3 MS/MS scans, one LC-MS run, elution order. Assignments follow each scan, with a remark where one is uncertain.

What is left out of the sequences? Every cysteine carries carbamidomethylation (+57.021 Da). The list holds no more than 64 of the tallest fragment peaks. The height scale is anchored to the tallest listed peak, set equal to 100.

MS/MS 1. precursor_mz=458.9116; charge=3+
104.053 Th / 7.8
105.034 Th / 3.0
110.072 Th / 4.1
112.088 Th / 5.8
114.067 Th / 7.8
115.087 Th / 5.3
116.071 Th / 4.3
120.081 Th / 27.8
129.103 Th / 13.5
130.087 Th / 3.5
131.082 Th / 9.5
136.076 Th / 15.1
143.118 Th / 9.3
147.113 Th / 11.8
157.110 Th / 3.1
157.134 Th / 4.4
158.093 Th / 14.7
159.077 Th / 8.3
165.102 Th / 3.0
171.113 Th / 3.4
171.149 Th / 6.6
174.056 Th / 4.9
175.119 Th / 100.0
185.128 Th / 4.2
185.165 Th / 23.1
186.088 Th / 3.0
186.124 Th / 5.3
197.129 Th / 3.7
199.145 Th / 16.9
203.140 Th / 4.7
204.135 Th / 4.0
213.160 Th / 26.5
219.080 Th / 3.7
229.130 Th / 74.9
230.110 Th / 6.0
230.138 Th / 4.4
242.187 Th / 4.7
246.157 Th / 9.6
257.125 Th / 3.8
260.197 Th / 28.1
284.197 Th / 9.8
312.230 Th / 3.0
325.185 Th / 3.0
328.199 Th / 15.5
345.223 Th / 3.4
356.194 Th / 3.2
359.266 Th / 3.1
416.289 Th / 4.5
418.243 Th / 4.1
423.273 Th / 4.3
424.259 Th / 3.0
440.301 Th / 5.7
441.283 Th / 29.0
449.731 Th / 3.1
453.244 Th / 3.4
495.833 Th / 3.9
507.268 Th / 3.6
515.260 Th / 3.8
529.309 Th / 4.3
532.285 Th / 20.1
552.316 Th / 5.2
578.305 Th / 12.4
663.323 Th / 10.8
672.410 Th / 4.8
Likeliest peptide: SAALAANLMNSGVR (highly likely, 90%)
Modifications: none; Calculated monoisotopic mass: 1373.7085 Da; Precursor error: +3.2 ppm; Cleavages seen: 6 of 13; Taxon: Homo sapiens
Explained peaks:
175.119	y1
418.243	y4
532.285	y5
663.323	y6
159.077	b2
230.110	b3
157.110	y1-H2O
158.093	y1-NH3
515.260	y5-NH3
325.185	b4-H2O
131.082	a2
257.125	internal AAN
104.053	immonium M
112.088	immonium R-NH3

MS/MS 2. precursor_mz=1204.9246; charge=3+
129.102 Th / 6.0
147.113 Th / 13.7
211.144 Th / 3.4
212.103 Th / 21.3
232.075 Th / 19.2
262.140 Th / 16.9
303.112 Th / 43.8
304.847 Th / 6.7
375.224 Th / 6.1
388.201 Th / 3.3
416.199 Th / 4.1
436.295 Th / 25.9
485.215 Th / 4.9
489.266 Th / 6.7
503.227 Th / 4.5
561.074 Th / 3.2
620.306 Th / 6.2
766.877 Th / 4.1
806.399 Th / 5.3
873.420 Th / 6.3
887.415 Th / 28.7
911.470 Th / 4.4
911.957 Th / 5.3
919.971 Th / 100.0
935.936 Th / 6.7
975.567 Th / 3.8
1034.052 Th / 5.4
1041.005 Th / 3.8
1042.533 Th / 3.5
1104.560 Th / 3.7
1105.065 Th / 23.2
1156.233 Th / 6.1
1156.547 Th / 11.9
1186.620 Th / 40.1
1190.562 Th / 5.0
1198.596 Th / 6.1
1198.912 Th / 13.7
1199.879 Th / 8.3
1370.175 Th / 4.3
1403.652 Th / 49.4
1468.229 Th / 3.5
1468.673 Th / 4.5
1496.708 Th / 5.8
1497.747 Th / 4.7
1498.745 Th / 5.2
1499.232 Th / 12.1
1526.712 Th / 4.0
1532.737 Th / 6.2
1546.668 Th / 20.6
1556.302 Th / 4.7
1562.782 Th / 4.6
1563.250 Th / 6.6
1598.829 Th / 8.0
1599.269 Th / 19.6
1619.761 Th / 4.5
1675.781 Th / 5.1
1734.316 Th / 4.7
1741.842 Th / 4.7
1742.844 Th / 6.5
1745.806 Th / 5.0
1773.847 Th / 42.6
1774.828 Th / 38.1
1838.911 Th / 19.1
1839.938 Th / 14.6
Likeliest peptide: ACALSIEESCRPGDKVPPIKPNAGEESVMNLDK with an M+1 precursor (more likely than not, 80%) or ACALSIEESCRPGDKVPPIKPN[Deamidated]AGEESVMNLDK (less likely, 10%)
Taxon: Homo sapiens
Explained peaks (first sequence):
147.113	y1
262.140	y2
375.224	y3
489.266	y4
620.306	y5
806.399	y7
1403.652	y13
1838.911	y17
919.971	y17 2+
1498.745	y27 2+
232.075	b2
303.112	b3
416.199	b4
503.227	b5
1546.668	b14
1773.847	b16
887.415	b16 2+
935.936	b17 2+
1041.005	b19 2+
1105.065	b20 2+
1496.708	b28 2+
1675.781	b31 2+
129.102	y1-H2O
911.470	y17-NH3 2+
485.215	b5-H2O
388.201	a4
1198.596	p-H2O 3+
1198.912	p-NH3 3+
211.144	internal PI
212.103	internal PN
436.295	internal PPIK

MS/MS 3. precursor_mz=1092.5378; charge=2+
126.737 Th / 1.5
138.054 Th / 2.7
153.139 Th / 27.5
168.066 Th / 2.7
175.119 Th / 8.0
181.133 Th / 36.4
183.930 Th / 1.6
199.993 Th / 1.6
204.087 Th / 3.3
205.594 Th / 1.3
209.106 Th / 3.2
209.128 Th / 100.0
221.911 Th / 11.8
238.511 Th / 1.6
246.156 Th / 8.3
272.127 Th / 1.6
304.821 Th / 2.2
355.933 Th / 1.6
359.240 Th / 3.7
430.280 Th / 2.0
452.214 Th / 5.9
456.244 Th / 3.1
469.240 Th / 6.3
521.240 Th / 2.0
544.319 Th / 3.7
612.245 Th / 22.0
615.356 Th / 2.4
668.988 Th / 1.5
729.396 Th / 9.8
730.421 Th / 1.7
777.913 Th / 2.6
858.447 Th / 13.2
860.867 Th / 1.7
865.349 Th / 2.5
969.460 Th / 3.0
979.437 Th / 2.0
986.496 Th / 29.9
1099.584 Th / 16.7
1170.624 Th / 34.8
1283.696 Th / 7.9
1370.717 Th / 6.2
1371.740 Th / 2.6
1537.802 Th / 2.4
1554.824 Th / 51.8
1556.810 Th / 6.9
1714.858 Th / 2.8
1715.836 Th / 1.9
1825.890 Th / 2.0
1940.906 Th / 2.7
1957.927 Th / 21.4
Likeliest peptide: [Acetyl]-IADQCPSSLAIQENANALAR (almost certain, 99%)
Modifications: acetylation on the N-terminus; Calculated monoisotopic mass: 2183.0641 Da; Precursor error: -1.4 ppm; Cleavages seen: 16 of 19; Taxon: Homo sapiens
Explained peaks:
175.119	y1
246.156	y2
359.240	y3
430.280	y4
544.319	y5
615.356	y6
729.396	y7
858.447	y8
986.496	y9
1099.584	y10
1170.624	y11
1283.696	y12
1370.717	y13
1554.824	y15
777.913	y15 2+
1714.858	y16
1957.927	y18
969.460	y9-NH3
1537.802	y15-NH3
1825.890	y17-NH3
1940.906	y18-NH3
209.128	b2-H2O
452.214	b4-H2O
612.245	b5-H2O
456.244	internal PSSLA

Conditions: Material from Homo sapiens was analysed. Conditions of this sample: material: liver tissue; method: LC-MS/MS, Q Exactive HF. The proteins had been digested by trypsin. For these spectra the fragmentation method was HCD.